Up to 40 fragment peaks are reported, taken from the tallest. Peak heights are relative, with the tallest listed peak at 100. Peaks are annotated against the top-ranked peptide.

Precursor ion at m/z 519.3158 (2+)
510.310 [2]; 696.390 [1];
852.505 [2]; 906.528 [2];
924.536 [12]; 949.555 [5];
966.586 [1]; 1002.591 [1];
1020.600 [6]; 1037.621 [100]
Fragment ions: 966.586 is y9+; 696.390 is b7+; 906.528 is b9+; 852.505 is y8-NH3+; 949.555 is y9-NH3+; 510.310 is prec-H2O++; 1037.621 is prec+
Proposed sequence: APGSARRPLL
ID confidence: probable
Modified residues: none
Calculated monoisotopic mass: 1036.6142 Da
Matched intensity: 85%
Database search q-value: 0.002
Source protein: Lysosome-associated membrane glycoprotein 1 (LAMP1, P11279)
Location: 3-12
Taxon: Homo sapiens

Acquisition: The analysed material came from Homo sapiens. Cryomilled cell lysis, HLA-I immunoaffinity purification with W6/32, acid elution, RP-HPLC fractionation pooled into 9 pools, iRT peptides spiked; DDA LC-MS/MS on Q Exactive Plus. Keep in mind that nobody digested this sample with a protease before measuring it.